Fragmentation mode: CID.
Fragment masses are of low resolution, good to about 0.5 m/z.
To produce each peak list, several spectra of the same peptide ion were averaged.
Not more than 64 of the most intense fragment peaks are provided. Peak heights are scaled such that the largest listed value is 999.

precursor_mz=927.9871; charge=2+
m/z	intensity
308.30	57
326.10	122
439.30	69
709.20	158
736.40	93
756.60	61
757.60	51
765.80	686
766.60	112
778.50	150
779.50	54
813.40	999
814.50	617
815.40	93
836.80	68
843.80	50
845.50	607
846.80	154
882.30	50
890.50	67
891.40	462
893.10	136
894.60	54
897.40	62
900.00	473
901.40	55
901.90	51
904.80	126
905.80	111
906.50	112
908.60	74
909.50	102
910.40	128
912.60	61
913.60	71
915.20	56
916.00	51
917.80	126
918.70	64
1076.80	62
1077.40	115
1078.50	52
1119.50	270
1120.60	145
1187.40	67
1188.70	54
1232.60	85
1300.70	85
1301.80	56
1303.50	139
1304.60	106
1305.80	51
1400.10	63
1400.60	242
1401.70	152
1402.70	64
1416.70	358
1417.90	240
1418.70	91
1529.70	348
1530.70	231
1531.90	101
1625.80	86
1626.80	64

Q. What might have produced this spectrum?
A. TKPKPPEPEDLAIIC(+57.02)F (99%)

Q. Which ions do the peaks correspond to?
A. 326.10 -> y2, 439.30 -> y3, 736.40 -> y6, 765.80 -> b14++, 778.50 -> b7, 779.50 -> b7 iso1, 813.40 -> y14++, 845.50 -> b15++, 1077.40 -> y9, 1078.50 -> y9 iso1, 1119.50 -> b10, 1120.60 -> b10 iso1, 1232.60 -> b11, 1303.50 -> y11 or b12, 1400.60 -> y12, 1401.70 -> y12 iso1, 1416.70 -> b13, 1529.70 -> b14, 1530.70 -> b14 iso1, 1625.80 -> y14, 1626.80 -> y14 iso1